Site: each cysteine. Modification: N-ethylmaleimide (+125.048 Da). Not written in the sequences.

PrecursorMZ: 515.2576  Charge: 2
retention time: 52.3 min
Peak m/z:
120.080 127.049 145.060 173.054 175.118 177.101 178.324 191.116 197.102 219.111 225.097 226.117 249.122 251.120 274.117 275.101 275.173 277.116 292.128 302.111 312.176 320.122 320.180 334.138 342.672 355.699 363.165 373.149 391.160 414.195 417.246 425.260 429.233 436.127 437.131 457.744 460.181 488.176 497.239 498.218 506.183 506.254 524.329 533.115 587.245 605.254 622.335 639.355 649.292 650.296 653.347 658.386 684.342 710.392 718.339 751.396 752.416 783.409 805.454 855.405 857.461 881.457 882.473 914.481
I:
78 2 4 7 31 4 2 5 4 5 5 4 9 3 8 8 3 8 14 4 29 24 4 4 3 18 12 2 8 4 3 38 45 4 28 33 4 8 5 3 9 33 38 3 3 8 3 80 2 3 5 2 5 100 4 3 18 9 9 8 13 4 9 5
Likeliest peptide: DGFADVLHR
Chance of being right: 99%
Modifications: none
Formula: C45H68N14O14
Calculated mass: 1028.5039 Da
Matched intensity: 77%
Cleavages seen: 8 of 8
Order not shown by the fragments: none
Peak labels:
y6: 710.392
y5: 639.355
imm(F): 120.080
y7++: 429.233
y4: 524.329
y3: 425.260
precursor-H2O++: 506.254
y8++: 457.744
y1: 175.118
y2: 312.176
b3: 320.122
y6++: 355.699
a3: 292.128
y7: 857.461
a4: 363.165
b5: 506.183
b5-H2O: 488.176
b4: 391.160
b6: 605.254
b2: 173.054
int FA: 219.111
y8: 914.481
int FA-CO: 191.116
b7: 718.339
a2: 145.060
int FAD: 334.138
y5++: 320.180
b3-H2O: 302.111
b6-H2O: 587.245
y5-NH3: 622.335
b4-H2O: 373.149

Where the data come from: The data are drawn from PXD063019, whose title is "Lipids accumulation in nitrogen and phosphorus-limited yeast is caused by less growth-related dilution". The study covers Yarrowia lipolytica and Rhodotorula toruloides. Sample details: strain: IFO0880; material: cells; method: label-free data-dependent acquisition, Orbitrap Fusion Lumos. Proteolysis: trypsin. Spectra were acquired by HCD fragmentation.